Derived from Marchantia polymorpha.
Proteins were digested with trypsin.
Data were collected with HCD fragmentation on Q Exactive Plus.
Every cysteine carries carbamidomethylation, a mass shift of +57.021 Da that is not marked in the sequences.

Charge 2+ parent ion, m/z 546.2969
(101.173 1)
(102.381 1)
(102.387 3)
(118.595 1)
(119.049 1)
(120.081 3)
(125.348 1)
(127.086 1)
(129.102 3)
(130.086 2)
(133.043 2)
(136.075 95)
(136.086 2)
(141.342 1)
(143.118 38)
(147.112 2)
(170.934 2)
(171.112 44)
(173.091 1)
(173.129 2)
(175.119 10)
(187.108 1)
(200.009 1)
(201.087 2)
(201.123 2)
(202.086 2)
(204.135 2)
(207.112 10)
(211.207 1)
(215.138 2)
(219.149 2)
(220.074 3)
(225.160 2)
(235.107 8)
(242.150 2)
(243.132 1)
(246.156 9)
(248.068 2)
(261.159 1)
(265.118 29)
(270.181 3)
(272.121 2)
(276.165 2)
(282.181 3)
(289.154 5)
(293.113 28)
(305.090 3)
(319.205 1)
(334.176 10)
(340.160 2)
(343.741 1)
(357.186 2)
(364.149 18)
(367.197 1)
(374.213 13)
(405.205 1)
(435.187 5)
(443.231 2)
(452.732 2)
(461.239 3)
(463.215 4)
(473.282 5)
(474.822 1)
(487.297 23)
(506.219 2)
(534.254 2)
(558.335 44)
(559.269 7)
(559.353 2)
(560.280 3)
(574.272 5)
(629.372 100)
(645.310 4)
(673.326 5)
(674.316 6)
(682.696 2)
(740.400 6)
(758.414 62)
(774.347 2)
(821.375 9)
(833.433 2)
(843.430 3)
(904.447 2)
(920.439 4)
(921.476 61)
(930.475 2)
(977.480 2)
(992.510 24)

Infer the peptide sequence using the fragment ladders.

A precursor at m/z 546.2969 with charge 2+ means a neutral mass of 1090.579 Da.

Beginning at water plus a proton (19.018), read the y ions from the C-terminus:
y1 175.119: +156.101 = R
y2 246.156: +71.037 = A
y3 374.213: +128.057 = Q
y4 487.297: +113.084 = L/I
y5 558.335: +71.038 = A
y6 629.372: +71.037 = A
y7 758.414: +129.042 = E
y8 921.476: +163.062 = Y
y9 992.510: +71.034 = A
What remains between the final y ion and the whole peptide (MH+)? 99.08 = V

b series, N-terminal residue first, counted from a proton (1.007):
b2 171.112: +170.105 = tentatively A + V, or G + L/I, order unknown
b3 334.176: +163.064 = Y
b4 463.215: +129.039 = E
b5 534.254: +71.039 = A

The match is the peptide VAYEAALQAR. Its calculated mass is 1090.577 Da. The mass differences alone cannot distinguish L from I.

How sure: high, 99%
Ion assignments: 136.075 is immonium Y, 143.118 is a2, 171.112 is b2, 173.091 is internal-EA-CO, 175.119 is y1, 201.087 is internal-EA, 207.112 is internal-AY-CO, 235.107 is internal-AY, 242.150 is internal-LQ, 246.156 is y2, 265.118 is internal-YE-CO, 272.121 is internal-EAA, 293.113 is internal-YE, 334.176 is b3, 357.186 is y3-NH3, 364.149 is internal-AYE, 374.213 is y3, 435.187 is internal-AYEA, 452.732 is y8-NH3^2, 461.239 is y8^2, 463.215 is b4, 487.297 is y4, 534.254 is b5, 558.335 is y5, 629.372 is y6, 740.400 is y7-H2O, 758.414 is y7, 904.447 is y8-NH3, 921.476 is y8, 992.510 is y9